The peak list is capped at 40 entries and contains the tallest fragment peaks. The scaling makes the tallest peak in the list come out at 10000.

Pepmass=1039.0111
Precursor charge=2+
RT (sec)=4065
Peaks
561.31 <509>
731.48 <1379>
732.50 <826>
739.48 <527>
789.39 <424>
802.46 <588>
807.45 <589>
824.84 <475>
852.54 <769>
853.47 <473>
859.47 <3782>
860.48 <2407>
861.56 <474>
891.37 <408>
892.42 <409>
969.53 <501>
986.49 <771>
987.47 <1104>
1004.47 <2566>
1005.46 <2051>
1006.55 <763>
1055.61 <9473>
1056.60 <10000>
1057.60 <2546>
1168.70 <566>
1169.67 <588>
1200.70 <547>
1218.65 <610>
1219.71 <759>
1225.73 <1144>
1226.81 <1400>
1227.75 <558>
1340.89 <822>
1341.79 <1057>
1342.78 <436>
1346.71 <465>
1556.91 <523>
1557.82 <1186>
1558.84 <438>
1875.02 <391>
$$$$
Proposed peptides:
#1 SQSAFSEDGLPVGAGLEDLGK (very likely, 90%)
Modified residues: none
Share of listed intensity explained: 49%
Precursor neutral mass: 2076.008 Da
Residues whose order the peaks leave open: S1-F5, S6-E7, P11-V12, G15-L16, E17-K21
Matched peaks: 561.31: y5, 731.48: y7, 732.50: y7 isotope, 802.46: y8, 859.47: y9, 860.48: y9 isotope, 891.37: b9-H2O, 892.42: b9-NH3, 1004.47: b10-H2O, 1055.61: y11, 1168.70: y12, 1200.70: b12-H2O, 1218.65: b12, 1225.73: y13, 1340.89: y14, 1346.71: b14, 1556.91: y16

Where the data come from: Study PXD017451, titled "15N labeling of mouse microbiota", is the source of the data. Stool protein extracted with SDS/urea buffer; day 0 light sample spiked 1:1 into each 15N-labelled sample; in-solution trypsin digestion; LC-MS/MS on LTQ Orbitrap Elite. Sample details: organism: Mus musculus gut microbiota; material: stool; treatment: 15N-labelled diet; mixture: labelled sample plus unlabelled day 0 reference. The sample was digested using trypsin. Instrument: LTQ Orbitrap Elite (fragmentation by CID). Low-resolution MS/MS; allow 0.5 m/z on fragment masses.